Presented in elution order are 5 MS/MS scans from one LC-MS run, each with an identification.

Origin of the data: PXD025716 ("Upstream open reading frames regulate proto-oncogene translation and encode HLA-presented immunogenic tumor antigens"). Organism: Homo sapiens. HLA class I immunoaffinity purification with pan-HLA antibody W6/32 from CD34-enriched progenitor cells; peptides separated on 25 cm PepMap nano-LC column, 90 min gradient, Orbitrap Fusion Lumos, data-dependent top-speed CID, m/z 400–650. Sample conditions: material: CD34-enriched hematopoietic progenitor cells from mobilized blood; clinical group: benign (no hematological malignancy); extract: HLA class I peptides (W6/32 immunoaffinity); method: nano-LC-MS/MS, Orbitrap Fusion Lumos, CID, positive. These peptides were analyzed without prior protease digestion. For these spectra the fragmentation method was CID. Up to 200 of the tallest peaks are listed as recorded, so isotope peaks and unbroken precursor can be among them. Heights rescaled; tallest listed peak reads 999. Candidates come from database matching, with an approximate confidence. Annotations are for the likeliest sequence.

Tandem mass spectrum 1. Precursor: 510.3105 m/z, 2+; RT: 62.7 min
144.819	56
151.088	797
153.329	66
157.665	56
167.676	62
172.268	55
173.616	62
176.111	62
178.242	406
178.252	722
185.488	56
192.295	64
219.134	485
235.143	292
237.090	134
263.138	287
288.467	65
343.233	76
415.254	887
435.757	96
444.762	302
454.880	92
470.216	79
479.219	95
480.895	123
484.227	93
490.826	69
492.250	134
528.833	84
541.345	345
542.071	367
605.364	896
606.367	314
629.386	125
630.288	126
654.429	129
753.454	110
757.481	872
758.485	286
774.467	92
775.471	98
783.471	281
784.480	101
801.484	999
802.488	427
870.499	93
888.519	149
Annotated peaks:
219.134,y2
415.254,y4
629.386,y6
757.481,y7
263.138,b2
605.364,b5
801.484,b7
888.519,b8
444.762,b8(2+)
783.471,b7-H2O
870.499,b8-H2O
435.757,b8-H2O(2+)
235.143,a2
343.233,KLT internal
606.367,b5 13C
758.485,y7 13C
784.480,b7-H2O 13C
802.488,b7 13C
Assignment: YVKLTPVSL (confidence 99%)

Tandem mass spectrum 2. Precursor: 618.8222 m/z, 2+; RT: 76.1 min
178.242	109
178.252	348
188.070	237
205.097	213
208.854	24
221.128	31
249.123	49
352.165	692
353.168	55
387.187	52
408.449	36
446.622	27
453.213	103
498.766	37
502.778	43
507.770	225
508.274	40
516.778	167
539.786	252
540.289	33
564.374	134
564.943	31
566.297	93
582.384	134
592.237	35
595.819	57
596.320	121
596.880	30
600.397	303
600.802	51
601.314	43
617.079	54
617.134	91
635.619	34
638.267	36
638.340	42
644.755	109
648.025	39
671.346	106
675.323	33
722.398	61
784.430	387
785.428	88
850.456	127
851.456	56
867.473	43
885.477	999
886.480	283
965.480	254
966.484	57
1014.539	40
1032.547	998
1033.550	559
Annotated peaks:
205.097,y1
352.165,y2
453.213,y3
566.297,y4
722.398,y5
850.456,y6
965.480,y7
539.786,y8(2+)
387.187,b4
671.346,b6
784.430,b7
885.477,b8
1032.547,b9
516.778,b9(2+)
867.473,b8-H2O
1014.539,b9-H2O
507.770,b9-H2O(2+)
221.128,TF-CO internal
249.123,TF internal
353.168,y2 13C
508.274,b9-H2O(2+) 13C
540.289,y8(2+) 13C
785.428,b7 13C
851.456,y6 13C
886.480,b8 13C
966.484,y7 13C
1033.550,b9 13C
Assignment: ASIDQRLTFW (confidence 99%)

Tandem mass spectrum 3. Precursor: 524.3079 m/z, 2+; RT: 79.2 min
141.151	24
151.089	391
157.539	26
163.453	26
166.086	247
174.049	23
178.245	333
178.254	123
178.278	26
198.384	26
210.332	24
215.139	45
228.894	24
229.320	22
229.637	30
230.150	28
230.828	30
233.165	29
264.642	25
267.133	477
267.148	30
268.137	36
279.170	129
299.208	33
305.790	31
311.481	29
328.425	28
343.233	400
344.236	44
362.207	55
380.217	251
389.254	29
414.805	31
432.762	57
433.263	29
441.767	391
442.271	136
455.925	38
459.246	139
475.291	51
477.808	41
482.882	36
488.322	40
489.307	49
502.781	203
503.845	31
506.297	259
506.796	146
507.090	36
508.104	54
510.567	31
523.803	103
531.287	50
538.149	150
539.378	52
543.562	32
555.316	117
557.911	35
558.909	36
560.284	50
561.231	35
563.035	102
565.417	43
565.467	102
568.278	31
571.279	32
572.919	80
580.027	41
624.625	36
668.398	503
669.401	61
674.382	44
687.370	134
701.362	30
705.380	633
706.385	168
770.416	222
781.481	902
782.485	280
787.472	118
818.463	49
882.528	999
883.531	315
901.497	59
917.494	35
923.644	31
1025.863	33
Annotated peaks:
166.086,y1
267.133,y2
380.217,y3
705.380,y6
818.463,y7
230.150,b2
343.233,b3
555.316,b5
668.398,b6
781.481,b7
882.528,b8
441.767,b8(2+)
362.207,y3-H2O
475.291,y4-H2O
687.370,y6-H2O
901.497,y8-H2O
432.762,b8-H2O(2+)
215.139,TL internal
268.137,y2 13C
344.236,b3 13C
433.263,b8-H2O(2+) 13C
442.271,b8(2+) 13C
669.401,b6 13C
706.385,y6 13C
782.485,b7 13C
883.531,b8 13C
Assignment: KTLPDILTF (confidence 99%)

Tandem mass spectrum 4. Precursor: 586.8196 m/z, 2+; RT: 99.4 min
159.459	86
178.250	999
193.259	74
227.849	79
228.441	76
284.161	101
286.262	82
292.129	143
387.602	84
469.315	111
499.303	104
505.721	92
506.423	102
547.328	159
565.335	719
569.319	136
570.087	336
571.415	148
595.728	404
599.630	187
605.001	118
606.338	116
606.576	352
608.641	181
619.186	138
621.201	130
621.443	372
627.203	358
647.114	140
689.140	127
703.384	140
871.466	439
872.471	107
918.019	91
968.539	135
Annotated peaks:
292.129,y2
703.384,y6
871.466,y8
968.539,b10
284.161,b3-H2O
565.335,b6-H2O
872.471,y8 13C
Assignment: STLPALNLASW (confidence 90%)

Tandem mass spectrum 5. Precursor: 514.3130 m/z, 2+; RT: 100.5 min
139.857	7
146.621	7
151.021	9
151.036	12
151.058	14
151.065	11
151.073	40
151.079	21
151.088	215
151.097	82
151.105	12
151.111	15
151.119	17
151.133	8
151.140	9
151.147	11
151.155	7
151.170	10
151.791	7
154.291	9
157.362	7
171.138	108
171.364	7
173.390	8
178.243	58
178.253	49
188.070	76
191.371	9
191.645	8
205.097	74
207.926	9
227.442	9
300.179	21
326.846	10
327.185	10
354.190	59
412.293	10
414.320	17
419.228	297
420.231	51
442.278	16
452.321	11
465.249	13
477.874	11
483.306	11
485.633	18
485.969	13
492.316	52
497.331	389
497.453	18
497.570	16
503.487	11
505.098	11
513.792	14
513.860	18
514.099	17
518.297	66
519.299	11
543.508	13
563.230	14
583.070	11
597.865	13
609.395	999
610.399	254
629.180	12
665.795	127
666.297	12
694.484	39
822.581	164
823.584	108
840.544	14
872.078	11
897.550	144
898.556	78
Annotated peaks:
205.097,y1
419.228,y3
518.297,y4
609.395,b6
492.316,b5-H2O
420.231,y3 13C
519.299,y4 13C
610.399,b6 13C
Assignment: LTPVVVTLW (confidence 90%)